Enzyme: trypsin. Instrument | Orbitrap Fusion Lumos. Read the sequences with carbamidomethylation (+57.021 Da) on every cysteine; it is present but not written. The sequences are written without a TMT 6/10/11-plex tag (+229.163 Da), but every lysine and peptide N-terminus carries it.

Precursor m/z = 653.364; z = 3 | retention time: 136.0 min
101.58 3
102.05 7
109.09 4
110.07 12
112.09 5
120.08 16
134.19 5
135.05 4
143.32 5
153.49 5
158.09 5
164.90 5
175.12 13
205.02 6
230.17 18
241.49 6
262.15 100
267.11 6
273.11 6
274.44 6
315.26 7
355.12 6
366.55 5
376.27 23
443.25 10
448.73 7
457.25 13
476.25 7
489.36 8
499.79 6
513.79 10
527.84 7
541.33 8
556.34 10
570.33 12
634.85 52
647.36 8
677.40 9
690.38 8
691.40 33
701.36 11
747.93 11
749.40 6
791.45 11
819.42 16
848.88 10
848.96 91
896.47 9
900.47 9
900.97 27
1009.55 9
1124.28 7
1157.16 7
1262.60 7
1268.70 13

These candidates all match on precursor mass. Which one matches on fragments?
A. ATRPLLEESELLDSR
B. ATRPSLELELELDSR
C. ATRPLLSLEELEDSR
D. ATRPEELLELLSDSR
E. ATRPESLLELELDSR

Which one? D, ATRPEELLELLSDSR.

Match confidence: 0.99
Matched peaks: 175.12 is y1; 262.15 is y2; 690.38 is y6; 819.42 is y7; 457.25 is b6^2; 513.79 is b7^2; 570.33 is b8^2; 1268.70 is b9; 634.85 is b9^2; 691.40 is b10^2; 747.93 is b11^2; 791.45 is b12^2; 848.96 is b13^2; 158.09 is y1-NH3; 541.33 is b3-NH3; 896.47 is b6-NH3; 448.73 is b6-NH3^2; 1009.55 is b7-NH3; 647.36 is precursor-H2O^3; 102.05 is Imm-E; 112.09 is Imm-R-NH3; 230.17 is whole tag